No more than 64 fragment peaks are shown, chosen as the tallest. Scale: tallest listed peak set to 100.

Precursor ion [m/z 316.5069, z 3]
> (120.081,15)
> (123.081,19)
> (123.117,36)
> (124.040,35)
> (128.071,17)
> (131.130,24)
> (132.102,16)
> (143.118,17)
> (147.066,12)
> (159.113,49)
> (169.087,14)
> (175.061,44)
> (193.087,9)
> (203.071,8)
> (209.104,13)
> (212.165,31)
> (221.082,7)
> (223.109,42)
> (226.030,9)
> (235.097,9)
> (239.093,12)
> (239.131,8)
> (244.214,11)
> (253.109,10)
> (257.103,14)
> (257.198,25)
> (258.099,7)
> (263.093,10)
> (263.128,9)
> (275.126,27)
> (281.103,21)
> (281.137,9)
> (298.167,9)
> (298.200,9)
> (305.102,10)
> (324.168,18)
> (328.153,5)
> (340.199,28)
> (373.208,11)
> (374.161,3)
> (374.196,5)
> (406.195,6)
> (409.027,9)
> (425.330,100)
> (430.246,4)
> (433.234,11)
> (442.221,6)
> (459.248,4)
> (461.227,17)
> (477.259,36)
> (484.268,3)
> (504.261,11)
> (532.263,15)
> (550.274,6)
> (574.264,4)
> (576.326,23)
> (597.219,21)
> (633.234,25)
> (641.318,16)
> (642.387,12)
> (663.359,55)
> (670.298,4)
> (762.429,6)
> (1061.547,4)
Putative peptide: NAVSVHHAL (99%)
Formula: C41H66N14O12 | Theoretical neutral mass: 946.4985 Da | Error: +0.4 ppm | Intensity explained: 16% | Cleavages seen: 6 of 8 | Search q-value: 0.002 | Protein match: PH and SEC7 domain-containing protein 3 (PSD3, Q9NYI0) | Protein's organism: Homo sapiens | Residues whose order the peaks leave open: N1-A2, H7-A8
Fragment matches:
> (120.081,15) "unassigned"
> (123.081,19) "unassigned"
> (123.117,36) "unassigned"
> (124.040,35) "unassigned"
> (128.071,17) "unassigned"
> (131.130,24) "unassigned"
> (132.102,16) "y1"
> (143.118,17) "unassigned"
> (147.066,12) "unassigned"
> (159.113,49) "unassigned"
> (169.087,14) "unassigned"
> (175.061,44) "unassigned"
> (193.087,9) "unassigned"
> (203.071,8) "unassigned"
> (209.104,13) "unassigned"
> (212.165,31) "unassigned"
> (221.082,7) "unassigned"
> (223.109,42) "unassigned"
> (226.030,9) "unassigned"
> (235.097,9) "unassigned"
> (239.093,12) "unassigned"
> (239.131,8) "y4++"
> (244.214,11) "unassigned"
> (253.109,10) "unassigned"
> (257.103,14) "unassigned"
> (257.198,25) "unassigned"
> (258.099,7) "unassigned"
> (263.093,10) "unassigned"
> (263.128,9) "unassigned"
> (275.126,27) "unassigned"
> (281.103,21) "unassigned"
> (281.137,9) "unassigned"
> (298.167,9) "unassigned"
> (298.200,9) "unassigned"
> (305.102,10) "unassigned"
> (324.168,18) "unassigned"
> (328.153,5) "unassigned"
> (340.199,28) "y3"
> (373.208,11) "unassigned"
> (374.161,3) "unassigned"
> (374.196,5) "unassigned"
> (406.195,6) "unassigned"
> (409.027,9) "unassigned"
> (425.330,100) "unassigned"
> (430.246,4) "unassigned"
> (433.234,11) "unassigned"
> (442.221,6) "unassigned"
> (459.248,4) "y4-H2O"
> (461.227,17) "unassigned"
> (477.259,36) "y4"
> (484.268,3) "unassigned"
> (504.261,11) "unassigned"
> (532.263,15) "unassigned"
> (550.274,6) "unassigned"
> (574.264,4) "unassigned"
> (576.326,23) "y5"
> (597.219,21) "unassigned"
> (633.234,25) "unassigned"
> (641.318,16) "unassigned"
> (642.387,12) "unassigned"
> (663.359,55) "y6"
> (670.298,4) "unassigned"
> (762.429,6) "y7"
> (1061.547,4) "unassigned"

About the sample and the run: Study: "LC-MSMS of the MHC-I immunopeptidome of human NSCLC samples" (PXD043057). The material is from Homo sapiens. Experimental condition: material: lung tumor tissue; clinical group: non-small cell lung carcinoma; extract: MHC class I immunoprecipitation (W6/32), eluted peptides. Enzyme: none (no digestion step). Acquisition was done on orbitrap.